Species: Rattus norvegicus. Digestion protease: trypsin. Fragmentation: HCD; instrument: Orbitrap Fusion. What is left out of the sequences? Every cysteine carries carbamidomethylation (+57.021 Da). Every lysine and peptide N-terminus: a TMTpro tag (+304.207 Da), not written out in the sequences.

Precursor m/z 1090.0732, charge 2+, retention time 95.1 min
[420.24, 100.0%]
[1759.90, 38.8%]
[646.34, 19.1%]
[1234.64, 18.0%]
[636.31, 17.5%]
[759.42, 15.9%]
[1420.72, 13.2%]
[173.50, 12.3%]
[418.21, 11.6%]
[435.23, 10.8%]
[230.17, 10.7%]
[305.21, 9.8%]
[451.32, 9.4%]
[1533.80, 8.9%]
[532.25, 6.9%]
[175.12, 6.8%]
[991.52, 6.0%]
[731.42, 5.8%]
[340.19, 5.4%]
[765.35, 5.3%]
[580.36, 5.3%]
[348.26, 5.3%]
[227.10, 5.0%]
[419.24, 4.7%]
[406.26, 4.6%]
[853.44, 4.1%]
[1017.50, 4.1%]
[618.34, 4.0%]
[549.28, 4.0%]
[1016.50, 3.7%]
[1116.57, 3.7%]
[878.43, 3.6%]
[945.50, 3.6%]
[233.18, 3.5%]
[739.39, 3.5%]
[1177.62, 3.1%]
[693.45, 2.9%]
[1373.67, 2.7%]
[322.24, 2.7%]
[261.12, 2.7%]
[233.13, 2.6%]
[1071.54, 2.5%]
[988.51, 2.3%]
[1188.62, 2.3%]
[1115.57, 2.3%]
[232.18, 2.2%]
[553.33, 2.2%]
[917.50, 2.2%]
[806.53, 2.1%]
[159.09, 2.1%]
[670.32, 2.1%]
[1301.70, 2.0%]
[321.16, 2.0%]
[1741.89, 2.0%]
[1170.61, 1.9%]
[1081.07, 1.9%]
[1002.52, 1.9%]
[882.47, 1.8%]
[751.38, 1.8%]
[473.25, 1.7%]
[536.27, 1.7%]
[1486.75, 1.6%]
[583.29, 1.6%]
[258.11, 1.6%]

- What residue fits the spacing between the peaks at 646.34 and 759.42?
  Gap of 113.08 observed, consistent with residue mass 113.08 for leucine or isoleucine (L/I).

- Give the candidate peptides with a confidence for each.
  DPELWGSVLLESNPYR
Confidence: very high

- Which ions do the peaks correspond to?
  b1+ at 420.24; y15+ at 1759.90; b3+ at 646.34; y11+ at 1234.64; y5+ at 636.31; b4+ at 759.42; y12+ at 1420.72; y3-NH3+ at 418.21; y3+ at 435.23; cleaved tag at 305.21; y13+ at 1533.80; y4-NH3+ at 532.25; y1+ at 175.12; y8+ at 991.52; a4+ at 731.42; int(PEL) at 340.19; y6+ at 765.35; int(PE) at 227.10; a3+ at 618.34; y4+ at 549.28; y7+ at 878.43; b5+ at 945.50; y10+ at 1177.62; int(PY) at 261.12; int(PY-CO) at 233.13; b7-H2O+ at 1071.54; b8+ at 1188.62; a5+ at 917.50; imm(W) at 159.09; int(PELWGS) at 670.32; b9+ at 1301.70; y2-NH3+ at 321.16; y15-H2O+ at 1741.89; b8-H2O+ at 1170.61; precursor-H2O++ at 1081.07; b6+ at 1002.52; int(PELWG) at 583.29